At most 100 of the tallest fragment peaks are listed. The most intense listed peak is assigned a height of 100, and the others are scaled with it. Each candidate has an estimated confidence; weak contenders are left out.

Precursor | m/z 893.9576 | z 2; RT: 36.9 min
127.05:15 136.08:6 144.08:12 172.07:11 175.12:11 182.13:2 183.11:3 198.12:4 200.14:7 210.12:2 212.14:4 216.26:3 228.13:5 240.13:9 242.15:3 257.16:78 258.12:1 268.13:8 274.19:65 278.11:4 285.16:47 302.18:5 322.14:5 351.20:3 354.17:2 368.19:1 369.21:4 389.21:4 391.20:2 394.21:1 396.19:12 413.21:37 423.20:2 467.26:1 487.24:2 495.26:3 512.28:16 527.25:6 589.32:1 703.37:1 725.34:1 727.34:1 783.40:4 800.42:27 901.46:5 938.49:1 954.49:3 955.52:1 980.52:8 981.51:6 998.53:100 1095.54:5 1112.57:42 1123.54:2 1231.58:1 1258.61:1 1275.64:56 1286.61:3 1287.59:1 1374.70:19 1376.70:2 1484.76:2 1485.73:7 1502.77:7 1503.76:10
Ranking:
- [Carbamidomethyl]-NIQVYNPTPNSLDVR (0.85)
Monoisotopic mass: 1785.9010 Da | Explained intensity: 86% | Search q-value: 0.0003 | From protein: Collagen alpha-1(XII) chain (Col12a1, Q60847) | Neutral mass: 1785.901 Da
Peak assignments:
mz,ion
136.08,immonium Y
144.08,a1
172.07,b1
175.12,y1
200.14,int. QV-CO
228.13,int. QV
242.15,int. IQ
257.16,a2
268.13,b2-NH3
274.19,y2
278.11,int. YN
285.16,b2
389.21,y3
391.20,int. QVY
396.19,b3-NH3
413.21,b3
495.26,b4-NH3
512.28,b4
527.25,int. PNSLD
703.37,y6
783.40,y7-NH3
800.42,y7
901.46,y8
980.52,y9-H2O
981.51,y9-NH3
998.53,y9
1095.54,y10-NH3
1112.57,y10
1258.61,y11-NH3
1275.64,y11
1374.70,y12
1484.76,y13-H2O
1485.73,y13-NH3
1502.77,y13

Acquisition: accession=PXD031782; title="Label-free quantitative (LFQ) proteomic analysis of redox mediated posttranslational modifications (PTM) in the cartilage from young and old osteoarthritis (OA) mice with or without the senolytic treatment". organism=Mus musculus. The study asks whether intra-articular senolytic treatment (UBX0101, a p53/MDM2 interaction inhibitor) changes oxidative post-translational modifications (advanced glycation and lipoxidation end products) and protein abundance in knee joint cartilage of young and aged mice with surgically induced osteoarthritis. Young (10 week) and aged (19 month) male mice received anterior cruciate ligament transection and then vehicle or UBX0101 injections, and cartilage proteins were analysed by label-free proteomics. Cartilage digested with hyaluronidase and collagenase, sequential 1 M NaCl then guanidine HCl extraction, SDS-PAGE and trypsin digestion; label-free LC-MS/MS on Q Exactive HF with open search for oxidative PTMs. Conditions of this sample: strain: C57BL/6; material: knee joint cartilage; health: osteoarthritis (anterior cruciate ligament transection). Digestion: trypsin. Instrument | Q Exactive HF.